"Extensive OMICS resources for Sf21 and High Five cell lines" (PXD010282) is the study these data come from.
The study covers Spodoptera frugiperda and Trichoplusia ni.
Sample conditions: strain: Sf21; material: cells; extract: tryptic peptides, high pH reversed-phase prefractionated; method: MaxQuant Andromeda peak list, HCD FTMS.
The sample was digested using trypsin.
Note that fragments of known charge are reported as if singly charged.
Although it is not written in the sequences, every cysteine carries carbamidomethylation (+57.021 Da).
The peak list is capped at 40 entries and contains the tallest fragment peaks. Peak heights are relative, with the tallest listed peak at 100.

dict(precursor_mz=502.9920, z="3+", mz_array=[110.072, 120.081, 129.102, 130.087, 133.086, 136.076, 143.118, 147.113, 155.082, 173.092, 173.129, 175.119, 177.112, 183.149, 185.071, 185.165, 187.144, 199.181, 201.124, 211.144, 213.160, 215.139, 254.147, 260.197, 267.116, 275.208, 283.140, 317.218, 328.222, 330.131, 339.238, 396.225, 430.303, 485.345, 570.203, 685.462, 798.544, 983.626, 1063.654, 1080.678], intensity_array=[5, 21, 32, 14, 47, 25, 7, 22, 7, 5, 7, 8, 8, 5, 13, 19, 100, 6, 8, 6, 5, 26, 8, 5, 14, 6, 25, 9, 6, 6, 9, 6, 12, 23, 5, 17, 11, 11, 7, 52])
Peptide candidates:
1. TIIVPGQISLPLKK, probability 0.99
PTMs: none; Elemental formula: C71H127N17O18; Explained intensity: 68%; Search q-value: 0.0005; Precursor neutral mass: 1505.954 Da; Residues the ladder does not order: T1-I2, G6-Q7, S9-L10, P11-L12
Peak annotations: [(129.102, "y1-H2O+"), (130.087, "y1-NH3+"), (147.113, "y1+"), (155.082, "int. PG"), (173.129, "int. IS-CO"), (183.149, "int. LP-CO"), (185.165, "int. IV-CO"), (187.144, "a2+"), (201.124, "int. IS"), (211.144, "int. LP"), (213.160, "int. IV"), (215.139, "b2+"), (275.208, "y2+"), (283.140, "int. PGQ"), (328.222, "b3+"), (339.238, "int. PLK"), (396.225, "int. PGQI"), (485.345, "y4+"), (685.462, "y6+"), (798.544, "y7+"), (983.626, "y9+"), (1063.654, "y10-NH3+"), (1080.678, "y10+")]